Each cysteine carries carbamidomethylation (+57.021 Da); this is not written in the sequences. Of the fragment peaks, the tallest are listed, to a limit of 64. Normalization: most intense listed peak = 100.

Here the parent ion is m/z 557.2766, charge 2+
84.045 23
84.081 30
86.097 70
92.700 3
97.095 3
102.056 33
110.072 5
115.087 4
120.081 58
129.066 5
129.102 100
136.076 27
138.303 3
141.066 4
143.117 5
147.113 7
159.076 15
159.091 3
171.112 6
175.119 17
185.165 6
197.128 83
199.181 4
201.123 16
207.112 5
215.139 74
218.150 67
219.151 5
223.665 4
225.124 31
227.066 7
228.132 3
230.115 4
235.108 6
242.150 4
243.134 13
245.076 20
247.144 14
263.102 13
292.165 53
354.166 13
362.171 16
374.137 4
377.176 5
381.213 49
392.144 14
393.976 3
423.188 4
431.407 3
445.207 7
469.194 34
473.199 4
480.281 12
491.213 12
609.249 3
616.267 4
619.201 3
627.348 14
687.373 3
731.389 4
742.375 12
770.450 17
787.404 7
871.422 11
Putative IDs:
* ELEDFVYKA, probability 99%
Elemental formula: C52H76N10O17 | Error: -0.3 ppm | Explained intensity: 68% | From protein: Guanylate kinase (BJF96_g5847, A0A2J8EIE5) | Protein positions: 184-192
Explained peaks: 215.14 a2, 86.10 Imm-L/I, 218.15 y2, 120.08 Imm-F, 292.17 internal-YK, 381.21 y3, 469.19 b4-18, 102.06 a1, 225.12 b2-18, 84.08 Imm-K-17, 136.08 Imm-Y, 84.05 Imm-E-18, 245.08 internal-ED, 201.12 y2-17, 362.17 internal-DFV, 627.35 y5, 392.14 internal-EDF, 247.14 internal-FV, 263.10 internal-DF, 354.17 b3-18, 243.13 b2, 742.38 y6, 491.21 internal-EDFV, 480.28 y4, 871.42 y7, 227.07 internal-ED-18, 235.11 internal-DF-28, 219.15 internal-FV-28, 374.14 internal-EDF-18, 616.27 b5-18

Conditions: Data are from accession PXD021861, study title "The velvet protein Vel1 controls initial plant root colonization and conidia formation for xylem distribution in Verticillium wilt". Sampled organism(s): Verticillium dahliae JR2. The study characterises the four velvet proteins of the plant-pathogenic fungus Verticillium dahliae (Vel1, Vel2, Vel3, Vos1) in development, secondary metabolism and tomato infection. For the proteomics part, GFP-tagged velvet proteins were affinity-purified from vegetative mycelium with GFP-Trap beads and compared with free GFP and wild-type controls to find interaction partners. Conditions of this sample: strain: JR2; material: mycelium; medium: potato dextrose medium; time: 72 h growth; extract: GFP-Trap affinity pull-down. Cleaved with trypsin. Acquired on Q Exactive HF. Multiply charged fragments may be listed at their singly charged m/z, since the data were charge-deconvoluted.